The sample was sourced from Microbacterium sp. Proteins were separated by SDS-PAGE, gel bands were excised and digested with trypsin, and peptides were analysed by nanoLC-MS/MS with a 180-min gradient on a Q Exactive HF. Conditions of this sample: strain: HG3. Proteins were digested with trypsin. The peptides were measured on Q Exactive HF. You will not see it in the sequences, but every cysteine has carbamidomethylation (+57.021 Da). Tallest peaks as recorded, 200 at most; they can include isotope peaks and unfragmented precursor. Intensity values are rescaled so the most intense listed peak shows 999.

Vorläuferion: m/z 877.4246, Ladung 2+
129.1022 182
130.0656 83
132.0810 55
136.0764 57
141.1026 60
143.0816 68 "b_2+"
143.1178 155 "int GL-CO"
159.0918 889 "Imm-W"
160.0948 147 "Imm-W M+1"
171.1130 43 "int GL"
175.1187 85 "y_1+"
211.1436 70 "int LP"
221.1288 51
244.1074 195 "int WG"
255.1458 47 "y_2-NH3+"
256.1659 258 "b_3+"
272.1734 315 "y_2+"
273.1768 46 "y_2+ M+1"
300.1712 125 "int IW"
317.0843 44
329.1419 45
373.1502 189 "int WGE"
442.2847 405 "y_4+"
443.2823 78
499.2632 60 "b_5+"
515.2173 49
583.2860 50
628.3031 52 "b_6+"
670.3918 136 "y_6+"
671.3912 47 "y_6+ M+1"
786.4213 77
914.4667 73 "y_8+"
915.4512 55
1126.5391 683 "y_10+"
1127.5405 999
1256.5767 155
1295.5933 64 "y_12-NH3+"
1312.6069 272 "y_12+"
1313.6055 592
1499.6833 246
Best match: AAIWGEPDEDLDGLPR
ID confidence: 98%
Alternatives: none in contention
Modifications: none
Molecular formula: C77H116N20O27
Calculated mass: 1752.8319 Da
Mass error: +1.6 ppm
Matched intensity: 61%
Bond coverage: 10 of 15
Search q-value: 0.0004
Precursor neutral mass: 1752.835 Da